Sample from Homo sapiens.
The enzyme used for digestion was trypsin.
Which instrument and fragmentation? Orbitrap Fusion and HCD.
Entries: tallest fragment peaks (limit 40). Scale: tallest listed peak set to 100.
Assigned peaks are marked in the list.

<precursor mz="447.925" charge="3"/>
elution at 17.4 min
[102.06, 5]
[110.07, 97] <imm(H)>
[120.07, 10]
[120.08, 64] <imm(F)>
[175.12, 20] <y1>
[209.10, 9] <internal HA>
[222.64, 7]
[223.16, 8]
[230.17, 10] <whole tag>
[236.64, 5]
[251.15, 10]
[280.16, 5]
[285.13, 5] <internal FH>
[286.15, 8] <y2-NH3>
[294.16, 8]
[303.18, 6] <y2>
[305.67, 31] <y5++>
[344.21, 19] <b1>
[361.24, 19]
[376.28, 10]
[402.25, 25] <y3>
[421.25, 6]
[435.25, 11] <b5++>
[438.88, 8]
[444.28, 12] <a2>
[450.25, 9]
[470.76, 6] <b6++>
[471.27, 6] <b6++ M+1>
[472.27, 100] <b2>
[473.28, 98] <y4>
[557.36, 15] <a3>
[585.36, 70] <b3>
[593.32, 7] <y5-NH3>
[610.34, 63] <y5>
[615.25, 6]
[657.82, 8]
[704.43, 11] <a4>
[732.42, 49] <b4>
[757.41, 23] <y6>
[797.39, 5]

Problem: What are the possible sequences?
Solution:
1) (tmt)-NQLFHAVQR: 0.99

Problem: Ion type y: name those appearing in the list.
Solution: y1, y2, y3, y4, y5 and y6.

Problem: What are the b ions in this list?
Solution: b1, b2, b3, b4, b5 and b6.